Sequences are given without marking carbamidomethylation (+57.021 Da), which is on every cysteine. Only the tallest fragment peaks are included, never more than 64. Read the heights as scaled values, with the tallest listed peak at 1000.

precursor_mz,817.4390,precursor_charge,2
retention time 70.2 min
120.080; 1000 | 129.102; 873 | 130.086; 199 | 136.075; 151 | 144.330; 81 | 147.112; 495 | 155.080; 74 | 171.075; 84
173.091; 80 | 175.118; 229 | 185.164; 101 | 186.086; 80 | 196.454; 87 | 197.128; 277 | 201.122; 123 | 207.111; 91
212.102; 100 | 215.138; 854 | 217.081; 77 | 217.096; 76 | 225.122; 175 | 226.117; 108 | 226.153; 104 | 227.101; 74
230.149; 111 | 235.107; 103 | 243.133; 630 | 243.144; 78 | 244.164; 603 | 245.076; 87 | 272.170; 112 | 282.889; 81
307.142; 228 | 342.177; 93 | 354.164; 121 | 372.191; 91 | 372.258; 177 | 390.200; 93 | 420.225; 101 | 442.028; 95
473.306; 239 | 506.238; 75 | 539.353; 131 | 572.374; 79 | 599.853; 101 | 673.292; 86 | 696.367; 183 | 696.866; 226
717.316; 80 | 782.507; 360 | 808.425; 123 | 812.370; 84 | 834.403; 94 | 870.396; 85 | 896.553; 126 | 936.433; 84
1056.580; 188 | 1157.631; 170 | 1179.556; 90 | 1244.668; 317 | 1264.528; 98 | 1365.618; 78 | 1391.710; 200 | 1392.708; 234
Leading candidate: ELFSTCNPIVTKPK [99%]
Molecular formula: C73H120N18O22S
Error: +5.5 ppm
Matched intensity: 67%
Backbone bonds with an ion: 11 of 13
Source protein: Heat shock protein 4b (HSPA4, A0A671WZR4)
Location: 782-795
Labelled peaks: 120.08 F immonium, 129.10 y1-H2O, 130.09 y1-NH3, 147.11 y1, 201.12 int VT, 207.11 int FS-CO, 212.10 int NP, 215.14 a2, 217.10 int FS-H2O, 225.12 b2-H2O, 226.15 y2-H2O, 230.15 int TK, 235.11 int FS, 243.13 b2, 244.16 y2, 372.19 b3-H2O, 372.26 y3, 390.20 b3, 473.31 y4, 539.35 int PIVTK, 572.37 y5, 696.37 y12 2+, 696.87 y12 2+ isotope, 782.51 y7, 808.43 precursor-H2O 2+, 896.55 y8, 1056.58 y9, 1157.63 y10, 1244.67 y11

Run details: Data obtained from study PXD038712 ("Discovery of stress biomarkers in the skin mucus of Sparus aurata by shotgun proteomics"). In terms of species, the sample is from Sparus aurata. Sample conditions: material: skin mucus; treatment: hypoxia. The digest was prepared with trypsin. The spectra were recorded on Q Exactive.